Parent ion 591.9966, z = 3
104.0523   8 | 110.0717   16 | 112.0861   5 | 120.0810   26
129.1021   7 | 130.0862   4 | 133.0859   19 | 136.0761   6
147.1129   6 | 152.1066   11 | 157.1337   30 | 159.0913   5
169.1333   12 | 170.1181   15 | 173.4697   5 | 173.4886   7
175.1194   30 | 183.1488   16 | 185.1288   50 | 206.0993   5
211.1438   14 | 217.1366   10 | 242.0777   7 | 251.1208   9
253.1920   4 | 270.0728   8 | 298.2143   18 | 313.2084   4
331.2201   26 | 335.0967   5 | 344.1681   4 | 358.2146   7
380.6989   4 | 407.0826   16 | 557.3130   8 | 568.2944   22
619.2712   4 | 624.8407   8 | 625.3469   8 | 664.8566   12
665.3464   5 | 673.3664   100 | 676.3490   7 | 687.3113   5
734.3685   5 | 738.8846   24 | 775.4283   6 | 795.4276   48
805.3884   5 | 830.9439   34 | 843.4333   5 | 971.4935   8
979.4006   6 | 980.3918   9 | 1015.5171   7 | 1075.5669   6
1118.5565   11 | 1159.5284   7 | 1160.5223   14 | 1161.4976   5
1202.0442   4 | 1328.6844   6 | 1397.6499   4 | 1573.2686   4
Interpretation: IALMPLFQAEK[+86.0368]DRR 90%
Calculated mass: 1772.9607 Da; Mass error: +4.1 ppm; Explained intensity: 62%; Bonds covered: 8 of 13; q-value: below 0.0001; Organism: Mus musculus; Order not shown by the fragments: F7-D12
Annotation:
104.0523   8 (immonium M) | 110.0717   16 (?) | 112.0861   5 (immonium R-NH3) | 120.0810   26 (immonium F)
129.1021   7 (?) | 130.0862   4 (?) | 133.0859   19 (?) | 136.0761   6 (?)
147.1129   6 (?) | 152.1066   11 (?) | 157.1337   30 (a_2) | 159.0913   5 (?)
169.1333   12 (?) | 170.1181   15 (?) | 173.4697   5 (?) | 173.4886   7 (?)
175.1194   30 (y_1) | 183.1488   16 (int PL-CO) | 185.1288   50 (b_2) | 206.0993   5 (?)
211.1438   14 (int PL) | 217.1366   10 (?) | 242.0777   7 (?) | 251.1208   9 (?)
253.1920   4 (?) | 270.0728   8 (?) | 298.2143   18 (b_3) | 313.2084   4 (y_2-H2O)
331.2201   26 (y_2) | 335.0967   5 (?) | 344.1681   4 (?) | 358.2146   7 (int PLF)
380.6989   4 (?) | 407.0826   16 (?) | 557.3130   8 (?) | 568.2944   22 (y_8++)
619.2712   4 (?) | 624.8407   8 (y_9++) | 625.3469   8 (y_9++ M+1) | 664.8566   12 (?)
665.3464   5 (?) | 673.3664   100 (y_10++) | 676.3490   7 (?) | 687.3113   5 (?)
734.3685   5 (?) | 738.8846   24 (y_11++) | 775.4283   6 (?) | 795.4276   48 (y_12++)
805.3884   5 (?) | 830.9439   34 (y_13++) | 843.4333   5 (y_6-NH3) | 971.4935   8 (y_7-NH3)
979.4006   6 (?) | 980.3918   9 (?) | 1015.5171   7 (?) | 1075.5669   6 (?)
1118.5565   11 (y_8-NH3) | 1159.5284   7 (?) | 1160.5223   14 (?) | 1161.4976   5 (?)
1202.0442   4 (?) | 1328.6844   6 (y_10-NH3) | 1397.6499   4 (?) | 1573.2686   4 (?)

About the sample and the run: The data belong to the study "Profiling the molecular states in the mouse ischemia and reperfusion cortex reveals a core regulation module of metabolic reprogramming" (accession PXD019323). The biological material was derived from Mus musculus. Digestion protease: trypsin. Peptides were fragmented with HCD and the spectra were recorded on Q Exactive Plus.